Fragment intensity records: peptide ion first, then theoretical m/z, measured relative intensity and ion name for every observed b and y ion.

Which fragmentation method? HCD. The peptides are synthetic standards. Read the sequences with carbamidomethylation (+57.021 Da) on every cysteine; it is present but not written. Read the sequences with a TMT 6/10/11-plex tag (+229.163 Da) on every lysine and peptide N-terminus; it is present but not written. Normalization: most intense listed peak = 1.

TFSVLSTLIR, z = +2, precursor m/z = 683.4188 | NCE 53
-----
175.12 / 0.94 y1
288.20 / 0.11 y2
331.22 / 0.41 b1
401.29 / 0.08 y3
478.29 / 0.34 b2
502.33 / 0.05 y4
565.32 / 1.00 b3
589.37 / 0.04 y5
664.39 / 0.53 b4
702.45 / 0.03 y6
777.47 / 0.17 b5
801.52 / 0.02 y7
864.50 / 0.08 b6
888.55 / 0.02 y8
-----

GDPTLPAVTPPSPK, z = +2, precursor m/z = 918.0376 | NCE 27
-----
402.22 / 0.90 b2
473.33 / 0.38 y2
560.36 / 0.05 y3
600.32 / 0.10 b4
657.41 / 0.10 y4
713.40 / 0.62 b5
754.47 / 1.00 y5
855.51 / 0.29 y6
881.49 / 0.10 b7
980.56 / 0.19 b8
1081.61 / 0.29 b9
1122.67 / 0.29 y9
1433.86 / 0.10 y12
-----

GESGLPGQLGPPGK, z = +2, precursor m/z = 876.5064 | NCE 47
-----
287.19 / 0.29 b1
376.28 / 0.26 y1
416.23 / 0.51 b2
433.30 / 0.15 y2
503.27 / 0.51 b3
530.35 / 0.47 y3
560.29 / 1.00 b4
627.40 / 0.32 y4
673.37 / 0.36 b5
684.42 / 0.18 y5
770.42 / 0.01 b6
797.51 / 0.03 y6
827.45 / 0.06 b7
955.50 / 0.05 b8
-----

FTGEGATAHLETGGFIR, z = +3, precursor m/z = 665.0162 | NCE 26
-----
515.28 / 0.02 y9++
551.28 / 0.03 b9++
607.82 / 0.02 b10++
665.35 / 1.00 y13++
672.34 / 0.01 b11++
779.40 / 0.03 y7
892.49 / 0.02 y8
964.49 / 0.02 b8
-----

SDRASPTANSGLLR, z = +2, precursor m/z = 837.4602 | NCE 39
-----
175.12 / 1.00 y1
288.20 / 0.05 y2
317.20 / 0.05 b1
432.23 / 0.24 b2
565.29 / 0.09 b9++
588.33 / 0.11 b3
608.81 / 0.09 b10++
621.85 / 0.53 y12++
637.32 / 0.43 b11++
659.37 / 0.08 b4
693.86 / 0.23 b12++
750.40 / 0.17 b13++
928.52 / 0.14 y9
1015.55 / 0.08 y10
1086.59 / 0.13 y11
1499.80 / 0.09 b13
-----

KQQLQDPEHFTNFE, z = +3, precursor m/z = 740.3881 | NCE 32
-----
148.06 / 0.10 y1
294.22 / 0.02 b1++
295.13 / 0.07 y2
358.25 / 0.02 b2++
409.17 / 0.02 y3
422.28 / 0.05 b3++
478.82 / 0.04 b4++
510.22 / 0.02 y4
542.85 / 0.07 b5++
587.43 / 0.02 b1
600.36 / 1.00 b6++
648.89 / 0.02 b7++
657.29 / 0.01 y5
713.41 / 0.58 b8++
781.94 / 0.20 b9++
794.35 / 0.02 y6
855.47 / 0.04 b10++
956.63 / 0.01 b4
963.02 / 0.03 b12++
1020.44 / 0.04 y8
1036.55 / 0.04 b13++
1084.69 / 0.01 b5
1199.71 / 0.04 b6
1425.81 / 0.01 b8
-----

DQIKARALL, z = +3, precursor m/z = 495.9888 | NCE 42
-----
132.10 / 0.20 y1
245.19 / 0.11 y2
345.20 / 0.68 b1
450.81 / 0.11 y6++
472.30 / 1.00 b4++
473.26 / 0.66 b2
507.82 / 0.39 b5++
543.36 / 0.14 y5
571.38 / 0.48 y8++
585.87 / 0.11 b6++
586.34 / 0.20 b3
900.62 / 0.05 y6
-----

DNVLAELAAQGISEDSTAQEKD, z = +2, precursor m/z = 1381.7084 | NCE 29
-----
345.20 / 0.54 b1
459.24 / 0.14 b2
491.30 / 0.46 y2
558.31 / 0.52 b3
620.35 / 0.27 y3
671.39 / 0.69 b4
742.43 / 0.56 b5
748.40 / 0.21 y4
819.44 / 0.19 y5
871.47 / 0.93 b6
920.49 / 0.10 y6
984.56 / 0.91 b7
1007.52 / 0.96 y7
1055.59 / 1.00 b8
1122.55 / 0.33 y8
1126.63 / 0.77 b9
1251.59 / 0.14 y9
1254.69 / 0.77 b10
1311.71 / 0.25 b11
1315.19 / 0.84 b21++
1338.62 / 0.81 y10
1424.79 / 0.49 b12
1451.71 / 0.14 y11
1508.73 / 0.80 y12
1511.83 / 0.09 b13
1636.79 / 0.27 y13
1640.87 / 0.11 b14
1707.82 / 0.38 y14
1755.90 / 0.28 b15
1778.86 / 0.33 y15
-----

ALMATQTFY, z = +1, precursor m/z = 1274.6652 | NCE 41
-----
182.08 / 0.01 y1
301.21 / 1.00 b1
414.29 / 0.83 b2
545.33 / 0.48 b3
616.37 / 0.19 b4
717.42 / 0.07 b5
845.48 / 0.02 b6
-----

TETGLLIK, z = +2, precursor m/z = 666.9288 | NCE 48
-----
331.22 / 0.69 b1
376.28 / 1.00 y1
460.26 / 0.64 b2
489.36 / 0.32 y2
561.31 / 0.31 b3
602.44 / 0.15 y3
618.33 / 0.94 b4
715.53 / 0.03 y4
731.41 / 0.47 b5
772.55 / 0.03 y5
844.50 / 0.11 b6
873.60 / 0.01 y6
957.58 / 0.02 b7
-----

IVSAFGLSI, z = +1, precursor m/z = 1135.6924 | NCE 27
-----
343.25 / 0.38 b1
442.32 / 0.54 b2
529.35 / 0.36 b3
536.31 / 0.02 y5
600.39 / 0.61 b4
694.38 / 0.03 y7
747.46 / 0.79 b5
793.45 / 0.04 y8
804.48 / 0.62 b6
917.57 / 1.00 b7
1004.60 / 0.98 b8
-----

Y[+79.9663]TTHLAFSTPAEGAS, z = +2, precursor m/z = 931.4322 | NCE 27
-----
363.15 / 0.04 y4
531.24 / 1.00 y6
572.28 / 0.15 b7++
615.79 / 0.06 b8++
632.29 / 0.17 y7
666.32 / 0.04 b9++
750.36 / 0.19 b11++
812.35 / 0.13 b4
814.88 / 0.33 b12++
843.39 / 0.22 b13++
866.39 / 0.07 y9
878.91 / 0.38 b14++
925.44 / 0.15 b5
996.48 / 0.18 b6
1143.54 / 0.23 b7
-----

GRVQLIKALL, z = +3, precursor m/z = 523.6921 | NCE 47
-----
132.10 / 0.20 y1
222.15 / 0.76 b2++
245.19 / 0.17 y2
271.68 / 0.15 b3++
287.19 / 0.20 b1
335.71 / 0.78 b4++
392.26 / 0.63 b5++
443.29 / 0.24 b2
448.80 / 0.57 b6++
542.36 / 1.00 b3
627.43 / 0.22 b7++
670.42 / 0.39 b4
673.48 / 0.72 y4
783.50 / 0.54 b5
786.57 / 0.39 y5
896.59 / 0.74 b6
899.65 / 0.15 y6
-----

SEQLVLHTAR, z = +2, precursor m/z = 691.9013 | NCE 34
-----
175.12 / 0.94 y1
246.16 / 0.16 y2
317.20 / 0.35 b1
347.20 / 0.21 y3
446.24 / 0.52 b2
484.26 / 0.34 y4
518.80 / 0.46 b7++
569.33 / 0.43 b8++
574.30 / 0.45 b3
597.35 / 0.29 y5
604.85 / 0.20 b9++
687.39 / 0.72 b4
696.42 / 0.32 y6
786.46 / 1.00 b5
809.50 / 0.25 y7
899.54 / 0.91 b6
937.56 / 0.37 y8
1036.60 / 0.18 b7
1066.60 / 0.27 y9
1137.65 / 0.09 b8
1208.68 / 0.21 b9
-----